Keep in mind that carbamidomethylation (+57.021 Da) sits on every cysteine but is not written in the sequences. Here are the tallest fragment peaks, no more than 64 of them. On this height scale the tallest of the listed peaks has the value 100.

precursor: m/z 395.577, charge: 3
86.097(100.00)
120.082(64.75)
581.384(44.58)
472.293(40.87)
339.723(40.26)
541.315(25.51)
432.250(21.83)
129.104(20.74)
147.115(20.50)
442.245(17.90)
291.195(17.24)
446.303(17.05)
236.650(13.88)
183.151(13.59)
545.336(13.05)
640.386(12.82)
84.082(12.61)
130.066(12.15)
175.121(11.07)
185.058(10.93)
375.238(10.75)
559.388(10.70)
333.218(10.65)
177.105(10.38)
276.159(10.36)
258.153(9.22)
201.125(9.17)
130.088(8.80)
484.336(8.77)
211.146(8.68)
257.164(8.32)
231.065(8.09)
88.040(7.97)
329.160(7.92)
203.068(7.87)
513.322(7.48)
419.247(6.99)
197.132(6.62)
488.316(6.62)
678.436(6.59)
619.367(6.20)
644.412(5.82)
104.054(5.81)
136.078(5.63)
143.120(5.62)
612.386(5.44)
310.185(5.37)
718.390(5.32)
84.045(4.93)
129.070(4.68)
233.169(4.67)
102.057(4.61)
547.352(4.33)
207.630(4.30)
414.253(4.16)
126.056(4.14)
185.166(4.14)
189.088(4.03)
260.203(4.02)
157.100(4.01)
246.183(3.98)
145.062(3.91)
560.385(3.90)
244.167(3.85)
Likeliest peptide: GRDIVVLGVEK
Assignment confidence: confident, 99%
PTMs: none; Calculated monoisotopic mass: 1183.6925 Da; Share of listed intensity explained: 38%; From protein: Proteasome subunit alpha type-7 (PSMA7, O14818); Protein positions: 37-47; Protein's organism: Homo sapiens; Observed mass: 1183.709 Da
What each peak is:
Imm-E-H2O	84.045
Imm-K-NH3	84.082
Imm-L/I	86.097
Imm-D	88.040
Imm-E	102.057
y1-H2O	129.104
y1-NH3	130.088
y1	147.115
y2	276.159
b3	329.160
a4	414.253
y4	432.250
b4	442.245
a5	513.322
b5	541.315
y5	545.336
a6	612.386
b6	640.386
y6	644.412

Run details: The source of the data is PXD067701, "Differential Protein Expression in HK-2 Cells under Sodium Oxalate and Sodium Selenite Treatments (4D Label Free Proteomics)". Sampled organism(s): Homo sapiens. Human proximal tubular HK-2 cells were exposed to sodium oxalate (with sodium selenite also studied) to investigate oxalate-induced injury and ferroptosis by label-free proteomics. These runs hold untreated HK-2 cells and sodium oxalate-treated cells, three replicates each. The digesting enzyme was trypsin. Spectra from Q Exactive, fragmentation method HCD.